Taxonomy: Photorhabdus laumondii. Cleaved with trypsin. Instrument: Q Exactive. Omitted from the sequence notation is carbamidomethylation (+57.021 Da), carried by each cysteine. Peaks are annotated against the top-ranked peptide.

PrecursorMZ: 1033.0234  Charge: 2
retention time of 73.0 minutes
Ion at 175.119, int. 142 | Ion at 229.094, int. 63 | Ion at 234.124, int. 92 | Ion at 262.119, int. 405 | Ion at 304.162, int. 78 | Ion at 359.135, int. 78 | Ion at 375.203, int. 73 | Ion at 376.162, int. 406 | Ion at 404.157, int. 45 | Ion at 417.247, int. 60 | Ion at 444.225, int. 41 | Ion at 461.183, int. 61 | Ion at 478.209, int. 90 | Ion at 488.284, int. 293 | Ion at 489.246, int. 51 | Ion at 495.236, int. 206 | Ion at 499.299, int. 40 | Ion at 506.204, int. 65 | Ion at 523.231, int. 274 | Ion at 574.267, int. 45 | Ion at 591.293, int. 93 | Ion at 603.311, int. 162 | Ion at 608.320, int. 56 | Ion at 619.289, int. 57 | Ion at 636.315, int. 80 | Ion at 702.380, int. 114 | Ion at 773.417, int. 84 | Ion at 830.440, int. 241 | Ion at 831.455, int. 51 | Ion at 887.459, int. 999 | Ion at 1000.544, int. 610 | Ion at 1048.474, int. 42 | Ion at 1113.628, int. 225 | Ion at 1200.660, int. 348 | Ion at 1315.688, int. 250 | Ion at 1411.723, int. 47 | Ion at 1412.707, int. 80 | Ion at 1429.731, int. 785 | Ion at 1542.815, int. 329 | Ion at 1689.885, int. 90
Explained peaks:
* 175.119 = y1 +R
* 304.162 = y2 +E
* 417.247 = y3 +L
* 488.284 = y4 +A
* 603.311 = y5 +D
* 702.380 = y6 +V
* 773.417 = y7 +A
* 830.440 = y8 +G
* 887.459 = y9 +G
* 1000.544 = y10 +L
* 1113.628 = y11 +L
* 1200.660 = y12 +S
* 1315.688 = y13 +D
* 1429.731 = y14 +N
* 1542.815 = y15 +I
* 1689.885 = y16 +F
* 262.119 = b2 +FN
* 376.162 = b3 +N
* 523.231 = b4 +F
* 636.315 = b5 +I
* 1411.723 = y14-H2O
* 1412.707 = y14-NH3
* 359.135 = b3-NH3
* 506.204 = b4-NH3
* 619.289 = b5-NH3
* 1048.474 = b9-NH3
* 234.124 = a2
* 495.236 = a4
* 608.320 = a5
* 229.094 = int. NN
* 375.203 = int. NFI
* 489.246 = int. NNFI
* 831.455 = y8+i
Peptide: FNNFINDSLLGGAVDALER
ID confidence: 0.99
Modified residues: none; Calculated monoisotopic mass: 2064.0276 Da; Organism: Photorhabdus laumondii; Neutral mass: 2064.032 Da